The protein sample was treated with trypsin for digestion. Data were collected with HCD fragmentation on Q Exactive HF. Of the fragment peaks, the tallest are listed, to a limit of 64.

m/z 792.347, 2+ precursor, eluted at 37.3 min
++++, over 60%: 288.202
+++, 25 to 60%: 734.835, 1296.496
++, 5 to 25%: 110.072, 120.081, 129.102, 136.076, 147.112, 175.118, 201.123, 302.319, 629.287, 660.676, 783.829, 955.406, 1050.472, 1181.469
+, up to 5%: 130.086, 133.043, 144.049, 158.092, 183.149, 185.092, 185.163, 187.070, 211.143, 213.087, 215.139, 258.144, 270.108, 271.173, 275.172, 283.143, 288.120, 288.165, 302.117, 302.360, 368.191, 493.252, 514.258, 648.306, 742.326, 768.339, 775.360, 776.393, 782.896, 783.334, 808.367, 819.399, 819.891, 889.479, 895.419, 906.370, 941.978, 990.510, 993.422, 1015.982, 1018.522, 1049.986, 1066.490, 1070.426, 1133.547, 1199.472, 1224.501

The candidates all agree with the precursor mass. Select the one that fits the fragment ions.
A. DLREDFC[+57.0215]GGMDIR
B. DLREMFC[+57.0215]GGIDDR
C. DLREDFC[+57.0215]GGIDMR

A
b and y ions with a match: 11 for A, 5 for B and 9 for C.

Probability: 99%
Peak assignments: F immonium (120.081), C(cam) immonium (133.043), y1-17 (158.092), y1 (175.118), a2 (201.123), y2-17 (271.173), y2 (288.202), b3-17 (368.191), b4 (514.258), b5 (629.287), y6 (648.306), y12^2+ (734.835), precursor-18^2+ (783.334), precursor-17^2+ (783.829), y8 (955.406), y9 (1070.426), b10 (1181.469), y10 (1199.472), b11 (1296.496)